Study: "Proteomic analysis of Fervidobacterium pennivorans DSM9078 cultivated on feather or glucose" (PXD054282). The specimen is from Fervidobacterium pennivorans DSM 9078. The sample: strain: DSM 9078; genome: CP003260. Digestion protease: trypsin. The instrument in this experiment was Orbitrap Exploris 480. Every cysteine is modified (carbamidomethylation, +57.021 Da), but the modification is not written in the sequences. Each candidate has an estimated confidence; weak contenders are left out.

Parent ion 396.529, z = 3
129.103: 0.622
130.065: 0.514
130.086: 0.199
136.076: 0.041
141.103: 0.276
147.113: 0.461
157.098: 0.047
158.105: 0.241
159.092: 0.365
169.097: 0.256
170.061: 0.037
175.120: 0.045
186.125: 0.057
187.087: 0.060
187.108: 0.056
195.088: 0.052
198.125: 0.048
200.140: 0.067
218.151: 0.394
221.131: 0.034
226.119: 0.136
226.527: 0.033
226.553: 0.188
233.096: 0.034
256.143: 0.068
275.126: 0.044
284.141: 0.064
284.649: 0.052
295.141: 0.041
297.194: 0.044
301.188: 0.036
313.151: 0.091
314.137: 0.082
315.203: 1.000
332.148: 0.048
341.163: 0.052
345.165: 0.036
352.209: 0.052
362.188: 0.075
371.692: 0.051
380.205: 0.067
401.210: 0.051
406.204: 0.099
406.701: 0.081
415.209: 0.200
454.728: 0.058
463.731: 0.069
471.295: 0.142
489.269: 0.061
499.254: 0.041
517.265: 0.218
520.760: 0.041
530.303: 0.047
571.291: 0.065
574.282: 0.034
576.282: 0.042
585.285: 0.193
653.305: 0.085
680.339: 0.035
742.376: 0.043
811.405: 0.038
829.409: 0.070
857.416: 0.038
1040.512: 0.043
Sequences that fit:
- GKGHHPQSPWG 0.98
Mods: none
Elemental formula: C53H74N18O14
Share of listed intensity explained: 28%
Bond coverage: 6 of 10
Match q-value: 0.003
From protein: Large ribosomal subunit protein uL2 (rplB, H9UD94)
Protein positions: 240-250
Species: Fervidobacterium pennivorans
Observed mass: 1186.565 Da
Matched peaks: 159.092 imm. W | 169.097 b2-NH3 | 186.125 b2 | 226.119 b3-NH3 | 295.141 PQS-H2O internal | 313.151 PQS internal | 332.148 GHH internal | 341.163 y3-H2O | 352.209 a4 | 371.692 b7²⁺ | 380.205 b4 | 406.204 b8-H2O²⁺ | 415.209 b8²⁺ | 454.728 b9-H2O²⁺ | 463.731 b9²⁺ | 489.269 a5 | 499.254 b5-H2O | 517.265 b5 | 653.305 y6-H2O | 742.376 b7 | 811.405 b8-H2O | 829.409 b8